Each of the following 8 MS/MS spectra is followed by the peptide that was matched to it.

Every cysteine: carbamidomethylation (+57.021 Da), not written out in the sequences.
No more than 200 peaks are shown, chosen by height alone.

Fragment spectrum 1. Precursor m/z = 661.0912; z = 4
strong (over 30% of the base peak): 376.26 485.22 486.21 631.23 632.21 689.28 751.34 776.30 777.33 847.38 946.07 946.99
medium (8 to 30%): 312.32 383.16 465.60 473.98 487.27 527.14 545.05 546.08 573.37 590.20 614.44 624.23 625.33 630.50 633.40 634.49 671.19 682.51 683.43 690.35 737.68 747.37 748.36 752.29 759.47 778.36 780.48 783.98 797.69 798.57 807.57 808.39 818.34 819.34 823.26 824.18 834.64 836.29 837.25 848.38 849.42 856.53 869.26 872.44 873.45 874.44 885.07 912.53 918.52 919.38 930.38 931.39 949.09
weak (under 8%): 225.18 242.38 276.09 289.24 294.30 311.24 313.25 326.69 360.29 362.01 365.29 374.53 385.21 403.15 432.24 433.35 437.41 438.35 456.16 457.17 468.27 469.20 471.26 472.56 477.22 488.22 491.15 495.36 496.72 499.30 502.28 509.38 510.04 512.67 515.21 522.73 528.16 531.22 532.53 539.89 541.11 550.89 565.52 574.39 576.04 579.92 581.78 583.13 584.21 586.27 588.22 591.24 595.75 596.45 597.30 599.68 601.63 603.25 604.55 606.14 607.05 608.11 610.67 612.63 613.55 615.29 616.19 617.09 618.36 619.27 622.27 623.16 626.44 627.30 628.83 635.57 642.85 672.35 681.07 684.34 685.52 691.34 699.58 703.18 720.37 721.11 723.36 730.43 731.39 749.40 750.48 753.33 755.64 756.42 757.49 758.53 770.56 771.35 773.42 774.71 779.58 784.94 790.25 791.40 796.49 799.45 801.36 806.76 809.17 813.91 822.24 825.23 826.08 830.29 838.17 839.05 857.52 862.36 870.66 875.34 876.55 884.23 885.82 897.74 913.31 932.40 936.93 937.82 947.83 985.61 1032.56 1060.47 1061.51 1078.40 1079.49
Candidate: YR[+10.0083]GQHVPGSPFQFTVGPLGEGGAHK[+8.0142]
Certainty: 99%
PTMs: a heavy SILAC label on R2 and a heavy SILAC label on K25; Molecular formula: C107[13C]12H175N29[15N]6O33; Calculated mass: 2640.3316 Da; Order taken from the database: Y1-V6, P7-V15, L18-E20, G21-K25
Assigned peaks:
b6++: 376.26
y5: 477.22
a5: 624.23
y19+++: 631.23
b6: 751.34
b6 isotope: 752.29
y8: 776.30
y8 isotope: 777.33
b15-H2O++: 847.38
b15++: 856.53
y9: 873.45
y9 isotope: 874.44
b16++: 885.07
y10: 930.38
y10 isotope: 931.39
y19++: 946.07

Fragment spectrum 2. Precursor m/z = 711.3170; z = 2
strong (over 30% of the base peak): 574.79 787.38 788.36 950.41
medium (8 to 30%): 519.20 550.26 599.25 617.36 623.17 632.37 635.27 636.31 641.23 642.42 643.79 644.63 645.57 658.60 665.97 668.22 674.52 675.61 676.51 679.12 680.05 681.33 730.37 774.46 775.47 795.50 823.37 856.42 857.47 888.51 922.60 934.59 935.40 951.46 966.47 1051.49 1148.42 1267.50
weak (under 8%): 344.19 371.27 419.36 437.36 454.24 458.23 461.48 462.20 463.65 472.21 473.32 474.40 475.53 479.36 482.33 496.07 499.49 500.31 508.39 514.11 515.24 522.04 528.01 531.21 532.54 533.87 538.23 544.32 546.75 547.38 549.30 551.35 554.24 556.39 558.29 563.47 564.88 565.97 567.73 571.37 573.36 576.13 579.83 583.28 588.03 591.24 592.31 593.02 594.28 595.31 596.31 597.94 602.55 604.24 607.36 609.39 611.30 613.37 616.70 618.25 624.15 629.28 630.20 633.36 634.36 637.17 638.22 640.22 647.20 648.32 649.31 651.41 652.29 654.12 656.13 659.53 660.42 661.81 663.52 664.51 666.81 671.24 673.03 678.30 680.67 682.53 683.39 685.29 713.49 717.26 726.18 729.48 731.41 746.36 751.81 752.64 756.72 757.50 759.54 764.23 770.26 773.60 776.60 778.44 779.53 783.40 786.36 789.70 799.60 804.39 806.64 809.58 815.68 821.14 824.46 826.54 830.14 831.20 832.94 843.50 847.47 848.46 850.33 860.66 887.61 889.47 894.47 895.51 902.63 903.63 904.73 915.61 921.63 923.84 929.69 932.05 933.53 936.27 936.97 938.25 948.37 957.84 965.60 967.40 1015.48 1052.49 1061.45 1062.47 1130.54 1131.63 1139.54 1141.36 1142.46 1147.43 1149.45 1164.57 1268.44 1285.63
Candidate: GTDPTYGPNGCFK[+8.0142]
Certainty: 99%
PTMs: a heavy SILAC label on K13; Molecular formula: C55[13C]6H88N14[15N]2O21S; Calculated mass: 1420.6173 Da; Order taken from the database: G1-T2, P8-N9, C11-F12
Assigned peaks:
b5-H2O: 454.24
y3: 462.20
b5: 472.21
y4: 519.20
y10++: 574.79
b6-H2O: 617.36
y11++: 632.37
b6: 635.27
b6 isotope: 636.31
y6: 730.37
y6 isotope: 731.41
y7: 787.38
y7 isotope: 788.36
y8: 950.41
y8 isotope: 951.46
y9: 1051.49
y9 isotope: 1052.49
y10-H2O: 1130.54
y10: 1148.42
y10 isotope: 1149.45
b12: 1267.50
b12 isotope: 1268.44

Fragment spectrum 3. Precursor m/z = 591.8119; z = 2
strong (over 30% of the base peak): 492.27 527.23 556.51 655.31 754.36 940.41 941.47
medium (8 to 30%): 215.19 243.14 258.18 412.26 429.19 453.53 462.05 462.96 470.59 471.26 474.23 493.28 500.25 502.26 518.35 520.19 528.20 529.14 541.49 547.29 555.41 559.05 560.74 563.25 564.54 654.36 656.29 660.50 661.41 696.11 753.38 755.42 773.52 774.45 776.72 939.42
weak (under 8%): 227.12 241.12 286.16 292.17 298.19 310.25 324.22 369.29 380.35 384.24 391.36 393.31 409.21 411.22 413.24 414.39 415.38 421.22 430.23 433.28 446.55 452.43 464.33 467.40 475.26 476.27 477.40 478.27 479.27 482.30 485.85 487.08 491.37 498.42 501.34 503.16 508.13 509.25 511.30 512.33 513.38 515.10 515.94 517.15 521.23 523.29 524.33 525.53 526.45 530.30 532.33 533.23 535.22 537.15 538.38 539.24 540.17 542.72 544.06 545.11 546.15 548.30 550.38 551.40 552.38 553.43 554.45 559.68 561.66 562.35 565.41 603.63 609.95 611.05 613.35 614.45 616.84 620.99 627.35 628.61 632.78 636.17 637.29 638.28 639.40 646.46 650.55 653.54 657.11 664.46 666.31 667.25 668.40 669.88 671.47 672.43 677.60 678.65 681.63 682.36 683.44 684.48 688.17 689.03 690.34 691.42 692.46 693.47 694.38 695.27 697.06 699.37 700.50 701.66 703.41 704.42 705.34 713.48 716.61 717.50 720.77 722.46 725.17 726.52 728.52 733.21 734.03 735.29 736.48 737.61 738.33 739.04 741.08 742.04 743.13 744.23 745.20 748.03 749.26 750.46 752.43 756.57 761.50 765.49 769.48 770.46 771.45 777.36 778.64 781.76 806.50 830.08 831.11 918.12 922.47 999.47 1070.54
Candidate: LEWVQDNIR[+10.0083]
Certainty: 99%
PTMs: a heavy SILAC label on R9; Molecular formula: C46[13C]6H81N11[15N]4O16; Calculated mass: 1181.6068 Da; Order taken from the database: L1-E2, I8-R9
Assigned peaks:
a2: 215.19
b2: 243.14
y2: 298.19
y3: 412.26
b3: 429.19
b3 isotope: 430.23
a4: 500.25
y4: 527.23
y5: 655.31
b6-H2O: 753.38
y6: 754.36
y6 isotope: 755.42
y7: 940.41
y7 isotope: 941.47

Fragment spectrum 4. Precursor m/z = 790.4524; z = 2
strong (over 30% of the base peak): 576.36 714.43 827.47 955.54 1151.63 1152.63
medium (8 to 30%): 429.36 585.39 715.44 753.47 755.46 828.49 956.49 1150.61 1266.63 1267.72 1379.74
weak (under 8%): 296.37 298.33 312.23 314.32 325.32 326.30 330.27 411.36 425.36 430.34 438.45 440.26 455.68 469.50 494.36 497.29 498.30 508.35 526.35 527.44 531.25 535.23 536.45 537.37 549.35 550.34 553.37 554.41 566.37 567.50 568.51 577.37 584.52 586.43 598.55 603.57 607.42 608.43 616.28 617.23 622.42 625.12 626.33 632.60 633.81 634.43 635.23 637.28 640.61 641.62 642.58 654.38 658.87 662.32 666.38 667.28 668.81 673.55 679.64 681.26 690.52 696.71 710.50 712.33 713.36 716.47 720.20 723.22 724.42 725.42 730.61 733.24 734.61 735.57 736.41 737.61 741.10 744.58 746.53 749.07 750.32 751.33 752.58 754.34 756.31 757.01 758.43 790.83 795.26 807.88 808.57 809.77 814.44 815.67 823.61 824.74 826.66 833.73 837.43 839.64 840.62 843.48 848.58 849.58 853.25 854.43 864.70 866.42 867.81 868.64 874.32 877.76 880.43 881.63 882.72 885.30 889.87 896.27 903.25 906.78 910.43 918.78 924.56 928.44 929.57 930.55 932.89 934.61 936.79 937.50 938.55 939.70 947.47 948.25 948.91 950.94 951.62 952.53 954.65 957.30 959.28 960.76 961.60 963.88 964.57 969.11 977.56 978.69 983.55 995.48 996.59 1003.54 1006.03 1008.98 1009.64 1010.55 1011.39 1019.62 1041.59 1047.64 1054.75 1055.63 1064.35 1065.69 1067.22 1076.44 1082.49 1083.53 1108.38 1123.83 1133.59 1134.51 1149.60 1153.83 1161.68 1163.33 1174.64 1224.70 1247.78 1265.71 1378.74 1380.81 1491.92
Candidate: VTLDPVQLESSLLR[+10.0083]
Certainty: 99%
PTMs: a heavy SILAC label on R14; Molecular formula: C63[13C]6H120N14[15N]4O23; Calculated mass: 1578.8856 Da; Order taken from the database: V1-T2, P5-V6, L13-R14
Assigned peaks:
y2: 298.33
b3: 314.32
y3: 411.36
b4: 429.36
b4 isotope: 430.34
b5-H2O: 508.35
y10++: 576.36
y5: 585.39
y5 isotope: 586.43
b6-H2O: 607.42
y6: 714.43
y6 isotope: 715.44
b7: 753.47
b7 isotope: 754.34
y7: 827.47
y7 isotope: 828.49
b8-H2O: 848.58
b8: 866.42
y8-NH3: 938.55
y8-NH3 isotope: 939.70
y8: 955.54
y8 isotope: 956.49
b9-H2O: 977.56
b9-H2O isotope: 978.69
b9: 995.48
b9 isotope: 996.59
y10: 1151.63
y10 isotope: 1152.63
b12-NH3: 1265.71
y11: 1266.63
y11 isotope: 1267.72
b13-NH3: 1378.74
y12: 1379.74
y12 isotope: 1380.81

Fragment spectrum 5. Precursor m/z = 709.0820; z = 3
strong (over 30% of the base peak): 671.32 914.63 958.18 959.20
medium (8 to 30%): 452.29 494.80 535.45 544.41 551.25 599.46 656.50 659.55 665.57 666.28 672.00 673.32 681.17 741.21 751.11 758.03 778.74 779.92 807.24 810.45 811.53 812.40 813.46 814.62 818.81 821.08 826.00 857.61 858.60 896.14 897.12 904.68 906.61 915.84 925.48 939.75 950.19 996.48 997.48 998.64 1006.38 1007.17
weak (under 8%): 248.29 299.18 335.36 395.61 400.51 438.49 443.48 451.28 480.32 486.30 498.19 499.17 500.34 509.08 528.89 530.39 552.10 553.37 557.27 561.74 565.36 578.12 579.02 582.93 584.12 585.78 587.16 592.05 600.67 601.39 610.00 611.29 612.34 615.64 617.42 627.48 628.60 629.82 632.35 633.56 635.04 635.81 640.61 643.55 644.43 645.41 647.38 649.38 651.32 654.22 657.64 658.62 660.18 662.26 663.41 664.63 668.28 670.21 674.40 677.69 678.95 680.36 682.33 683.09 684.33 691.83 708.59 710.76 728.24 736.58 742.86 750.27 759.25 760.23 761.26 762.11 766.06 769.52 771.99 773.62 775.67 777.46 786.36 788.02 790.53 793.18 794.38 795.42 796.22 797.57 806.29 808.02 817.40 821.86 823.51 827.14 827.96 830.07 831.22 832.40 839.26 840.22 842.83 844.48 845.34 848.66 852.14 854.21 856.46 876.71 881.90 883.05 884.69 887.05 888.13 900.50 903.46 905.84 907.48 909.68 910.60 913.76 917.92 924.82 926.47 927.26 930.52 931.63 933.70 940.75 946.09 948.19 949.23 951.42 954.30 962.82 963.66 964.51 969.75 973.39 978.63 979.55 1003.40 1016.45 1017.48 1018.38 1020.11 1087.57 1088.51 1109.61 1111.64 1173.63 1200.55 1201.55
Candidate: LPSNTLDR[+6.0201]LLALNSLYSPK[+4.0251]
Certainty: 99%
PTMs: a heavy SILAC label on R8 and a SILAC label on K19; Molecular formula: C89[13C]6H155[2H]4N25O29; Calculated mass: 2124.2188 Da; Order taken from the database: L6-D7, N13-S14, P18-K19
Assigned peaks:
b8++: 452.29
y4: 498.19
y5: 611.29
y18+++: 671.32
b7: 741.21
b14++: 758.03
y14++: 807.24
y7: 812.40
y15++: 857.61
b16++: 896.14
b8: 903.46
y16++: 914.63
y8: 925.48
y8 isotope: 926.47
b17++: 939.75
y17++: 958.18
y9: 996.48
y18++: 1006.38
y10: 1109.61

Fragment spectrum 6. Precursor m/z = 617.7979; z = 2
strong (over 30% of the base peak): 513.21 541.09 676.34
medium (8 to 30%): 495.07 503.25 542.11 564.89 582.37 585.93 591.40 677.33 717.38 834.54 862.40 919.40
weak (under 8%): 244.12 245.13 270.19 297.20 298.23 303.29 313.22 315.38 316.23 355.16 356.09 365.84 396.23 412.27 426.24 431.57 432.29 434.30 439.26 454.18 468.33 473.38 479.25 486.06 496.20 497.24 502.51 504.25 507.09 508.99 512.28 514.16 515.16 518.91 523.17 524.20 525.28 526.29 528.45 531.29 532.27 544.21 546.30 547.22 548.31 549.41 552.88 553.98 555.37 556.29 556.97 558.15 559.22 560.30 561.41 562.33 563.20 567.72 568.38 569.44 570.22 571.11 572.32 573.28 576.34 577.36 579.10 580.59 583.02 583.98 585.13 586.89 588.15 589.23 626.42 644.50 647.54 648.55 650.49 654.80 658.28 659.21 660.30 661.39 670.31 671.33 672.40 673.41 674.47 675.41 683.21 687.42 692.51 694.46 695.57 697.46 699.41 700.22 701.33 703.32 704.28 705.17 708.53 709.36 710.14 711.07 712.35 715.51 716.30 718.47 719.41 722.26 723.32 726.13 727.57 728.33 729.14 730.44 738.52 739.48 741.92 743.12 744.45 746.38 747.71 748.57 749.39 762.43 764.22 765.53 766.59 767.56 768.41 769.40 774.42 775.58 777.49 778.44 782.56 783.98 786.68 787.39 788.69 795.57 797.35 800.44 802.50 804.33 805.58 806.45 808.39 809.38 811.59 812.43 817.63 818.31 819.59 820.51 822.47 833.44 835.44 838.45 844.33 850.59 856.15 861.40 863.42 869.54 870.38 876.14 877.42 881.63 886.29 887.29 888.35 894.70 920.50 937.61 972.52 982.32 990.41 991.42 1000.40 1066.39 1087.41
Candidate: EDAGWYTVSAK[+8.0142]
Certainty: 99%
PTMs: a heavy SILAC label on K11; Molecular formula: C49[13C]6H79N11[15N]2O19; Calculated mass: 1233.5757 Da; Order taken from the database: E1-A3, S9-K11
Assigned peaks:
y3: 313.22
y4: 412.27
y5: 513.21
y5 isotope: 514.16
b5-H2O: 541.09
b5-H2O isotope: 542.11
y6: 676.34
y6 isotope: 677.33
b6: 722.26
y7: 862.40
y7 isotope: 863.42
y8: 919.40
y8 isotope: 920.50

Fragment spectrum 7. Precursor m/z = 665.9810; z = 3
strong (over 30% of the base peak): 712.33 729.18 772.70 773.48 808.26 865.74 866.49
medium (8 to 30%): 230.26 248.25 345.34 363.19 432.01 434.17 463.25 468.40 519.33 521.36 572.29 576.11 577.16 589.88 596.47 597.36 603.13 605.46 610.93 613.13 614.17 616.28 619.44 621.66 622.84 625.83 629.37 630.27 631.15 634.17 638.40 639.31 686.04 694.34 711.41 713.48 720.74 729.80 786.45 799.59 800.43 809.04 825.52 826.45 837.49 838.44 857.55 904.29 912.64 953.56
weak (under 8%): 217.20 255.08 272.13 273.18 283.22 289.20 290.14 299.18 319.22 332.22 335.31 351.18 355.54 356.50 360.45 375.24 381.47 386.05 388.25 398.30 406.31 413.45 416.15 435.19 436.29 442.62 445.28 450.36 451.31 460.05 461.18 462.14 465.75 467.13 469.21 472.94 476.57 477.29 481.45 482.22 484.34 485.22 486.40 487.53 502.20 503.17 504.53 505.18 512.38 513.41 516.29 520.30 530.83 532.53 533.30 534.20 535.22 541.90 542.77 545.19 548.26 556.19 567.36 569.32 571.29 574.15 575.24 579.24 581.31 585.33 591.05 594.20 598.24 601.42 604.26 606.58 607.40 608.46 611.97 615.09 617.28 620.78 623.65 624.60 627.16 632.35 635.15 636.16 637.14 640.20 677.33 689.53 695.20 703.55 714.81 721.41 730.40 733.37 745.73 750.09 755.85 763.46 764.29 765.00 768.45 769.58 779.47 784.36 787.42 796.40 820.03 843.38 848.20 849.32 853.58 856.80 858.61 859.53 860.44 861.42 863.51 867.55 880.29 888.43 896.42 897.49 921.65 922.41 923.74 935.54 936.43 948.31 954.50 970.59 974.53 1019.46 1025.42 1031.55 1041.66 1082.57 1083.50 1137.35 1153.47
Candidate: EK[+8.0142]DASSCQEQLDEFR[+10.0083]K[+8.0142]
Certainty: 99%
PTMs: a heavy SILAC label on K2, a heavy SILAC label on R15 and a heavy SILAC label on K16; Molecular formula: C62[13C]18H128N16[15N]8O32S; Calculated mass: 1994.9214 Da; Order taken from the database: E1-K2, F14-K16
Assigned peaks:
b2-H2O: 248.25
b3-H2O: 363.19
y3: 468.40
y3 isotope: 469.21
b5-H2O: 521.36
y4: 597.36
y4 isotope: 598.24
y10++: 686.04
y5: 712.33
y5 isotope: 713.48
y11++: 729.18
y12++: 772.70
b7: 786.45
b7 isotope: 787.42
y13-H2O++: 799.59
y13++: 808.26
y6: 825.52
y6 isotope: 826.45
y14++: 865.74
b15-H2O++: 912.64
y7: 953.56
y7 isotope: 954.50
y8: 1082.57
y8 isotope: 1083.50

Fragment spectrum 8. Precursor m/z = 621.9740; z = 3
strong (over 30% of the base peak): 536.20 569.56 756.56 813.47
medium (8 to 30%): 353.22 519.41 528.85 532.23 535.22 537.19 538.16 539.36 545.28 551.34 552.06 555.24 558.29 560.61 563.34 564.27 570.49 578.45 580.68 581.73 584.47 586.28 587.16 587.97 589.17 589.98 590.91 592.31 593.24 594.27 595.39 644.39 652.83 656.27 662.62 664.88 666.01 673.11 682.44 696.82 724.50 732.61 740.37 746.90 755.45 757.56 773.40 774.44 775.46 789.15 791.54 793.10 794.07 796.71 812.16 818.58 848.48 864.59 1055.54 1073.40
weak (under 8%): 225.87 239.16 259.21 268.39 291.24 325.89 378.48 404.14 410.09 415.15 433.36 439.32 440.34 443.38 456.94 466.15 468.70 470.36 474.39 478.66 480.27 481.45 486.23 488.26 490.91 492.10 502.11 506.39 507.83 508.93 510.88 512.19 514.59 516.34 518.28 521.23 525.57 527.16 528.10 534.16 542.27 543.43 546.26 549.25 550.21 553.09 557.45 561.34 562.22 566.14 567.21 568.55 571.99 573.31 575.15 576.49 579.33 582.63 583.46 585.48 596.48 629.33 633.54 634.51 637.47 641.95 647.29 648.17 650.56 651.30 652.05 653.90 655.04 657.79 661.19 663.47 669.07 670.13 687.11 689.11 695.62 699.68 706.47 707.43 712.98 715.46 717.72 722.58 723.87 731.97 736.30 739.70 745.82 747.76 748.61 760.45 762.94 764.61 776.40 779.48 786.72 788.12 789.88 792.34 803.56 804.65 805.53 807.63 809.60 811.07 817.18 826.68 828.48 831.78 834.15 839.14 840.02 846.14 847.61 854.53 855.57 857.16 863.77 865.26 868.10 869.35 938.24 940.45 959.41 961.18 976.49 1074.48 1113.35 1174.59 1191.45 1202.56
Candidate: HTNPIVENGQTHPCQK[+4.0251]
Certainty: 99%
PTMs: a SILAC label on K16; Molecular formula: C77H118[2H]4N26O26S; Calculated mass: 1862.8995 Da; Order taken from the database: H1-T2, P4-I5, N8-Q10, T11-H12, C14-K16
Assigned peaks:
b2: 239.16
b3: 353.22
y3: 439.32
y4: 536.20
y4 isotope: 537.19
b5-H2O: 545.28
b5: 563.34
b5 isotope: 564.27
b6-H2O: 644.39
b12++: 664.88
y13++: 756.56
b7-H2O: 773.40
y6: 774.44
b7: 791.54
y14++: 813.47
y9: 1073.40
y9 isotope: 1074.48
y10: 1202.56

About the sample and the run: Sample from Homo sapiens. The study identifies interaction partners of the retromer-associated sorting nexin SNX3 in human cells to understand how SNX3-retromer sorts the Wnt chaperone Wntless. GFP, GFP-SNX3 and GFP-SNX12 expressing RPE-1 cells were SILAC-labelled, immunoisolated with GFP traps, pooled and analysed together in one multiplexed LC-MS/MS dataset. SILAC-labelled (light/medium/heavy) RPE-1 cells lysed in NP40 buffer; GFP nanotrap immunoisolation; pooled beads eluted in LDS buffer; SDS-PAGE separation; LC-MS/MS on LTQ Orbitrap Velos. Sample details: strain: RPE-1; material: cell lysate; extract: GFP nanotrap immunoprecipitation; silac channels: GFP (light), GFP-SNX3 (medium), GFP-SNX12 (heavy). The peptides come from proteins digested with trypsin. Peptides were fragmented with CID and the spectra were recorded on LTQ Orbitrap Velos. Fragment masses are of low resolution, good to about 0.5 m/z.